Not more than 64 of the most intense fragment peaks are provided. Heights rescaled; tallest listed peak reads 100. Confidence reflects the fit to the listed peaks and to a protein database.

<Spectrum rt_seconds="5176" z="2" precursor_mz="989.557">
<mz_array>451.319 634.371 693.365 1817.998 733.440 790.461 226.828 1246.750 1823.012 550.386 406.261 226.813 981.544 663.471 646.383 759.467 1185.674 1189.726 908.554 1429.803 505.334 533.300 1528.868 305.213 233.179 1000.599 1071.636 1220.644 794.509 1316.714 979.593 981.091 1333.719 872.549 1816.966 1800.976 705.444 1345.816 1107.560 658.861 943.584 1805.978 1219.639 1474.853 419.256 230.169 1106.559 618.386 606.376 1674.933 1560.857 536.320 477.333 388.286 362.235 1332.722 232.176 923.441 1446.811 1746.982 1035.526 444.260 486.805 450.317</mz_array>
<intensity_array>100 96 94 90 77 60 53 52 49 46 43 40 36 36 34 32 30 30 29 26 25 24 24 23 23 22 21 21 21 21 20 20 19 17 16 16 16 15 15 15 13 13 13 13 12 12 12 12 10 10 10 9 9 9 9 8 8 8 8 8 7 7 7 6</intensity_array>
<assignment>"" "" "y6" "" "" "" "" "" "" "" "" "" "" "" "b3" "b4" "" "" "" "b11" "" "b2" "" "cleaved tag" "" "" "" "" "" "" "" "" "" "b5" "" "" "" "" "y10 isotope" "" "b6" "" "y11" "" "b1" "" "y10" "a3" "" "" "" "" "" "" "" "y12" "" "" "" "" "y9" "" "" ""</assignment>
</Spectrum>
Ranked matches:
- (+304.21)-NNLILALNDGSFNLR 99%
Mods: a TMTpro tag on the N-terminus; Molecular formula: C81[13C]7H145N23[15N]2O26; Calculated monoisotopic mass: 1977.0968 Da; Intensity explained: 20%; Bond coverage: 8 of 14; Protein: FecR protein domain-containing protein (Bd3031, Q6MIW4); Protein positions: 112-126; Taxon: Bdellovibrio bacteriovorus; Observed mass: 1977.099 Da; Residues whose order the peaks leave open: L7-D9, G10-S11, F12-R15
Apparently also in the isolation window: (+304.21)-TVEVGPLANMLVK(+304.21) (2+), giving y1 451.319, y2 550.386, b3 634.371, y3 663.471, b4 733.440, b5 790.461, y4 794.509, y5 908.554, y6 979.593, b7 1000.599, b8 1071.636, b9 1185.674, y8 1189.726, y9 1246.750, b10 1316.714, y10 1345.816, y11 1474.853, b12 1528.868

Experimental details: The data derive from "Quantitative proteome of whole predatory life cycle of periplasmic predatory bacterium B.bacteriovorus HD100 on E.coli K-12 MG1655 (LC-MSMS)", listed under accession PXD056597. Biological source: Bdellovibrio bacteriovorus HD100. Experimental condition: strain: HD100 and K-12 MG1655; material: cell pellet; genotype: wild type; medium: Ca/HEPES buffer. Digestion was done with trypsin. The spectra were recorded on Orbitrap Fusion Lumos.